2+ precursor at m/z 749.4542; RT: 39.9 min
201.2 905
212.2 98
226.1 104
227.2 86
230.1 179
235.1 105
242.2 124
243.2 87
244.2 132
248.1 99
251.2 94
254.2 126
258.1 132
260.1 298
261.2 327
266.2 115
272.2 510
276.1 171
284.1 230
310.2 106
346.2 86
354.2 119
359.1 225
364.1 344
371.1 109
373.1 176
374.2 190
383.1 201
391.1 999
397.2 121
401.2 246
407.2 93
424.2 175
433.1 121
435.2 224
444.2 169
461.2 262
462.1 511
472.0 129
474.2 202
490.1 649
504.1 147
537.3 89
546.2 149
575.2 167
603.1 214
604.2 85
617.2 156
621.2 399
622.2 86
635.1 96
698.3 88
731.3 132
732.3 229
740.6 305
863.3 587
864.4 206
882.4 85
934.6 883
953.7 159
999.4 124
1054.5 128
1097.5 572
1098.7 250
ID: KTTLTAAITTVLHK
Probability correct: 0.60
Fragment matches:
y2: 284.1
y3: 397.2
y6: 698.3
y8: 882.4
y9: 953.7
y10: 1054.5
y12++: 635.1
b2: 230.1
b4: 444.2
y2-H2O: 266.2
b2-H2O: 212.2
parent-H2O++: 740.6

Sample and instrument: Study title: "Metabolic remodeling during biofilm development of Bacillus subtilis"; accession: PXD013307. This sample is of Bacillus subtilis subsp. subtilis NCIB 3610 = ATCC 6051 = DSM 10 origin. The sample: strain: NCIB 3610; material: pellicle biofilm cells; time: 28 h. Digest: trypsin. Fragmented by HCD. Fragment masses are of low resolution, good to about 0.5 m/z.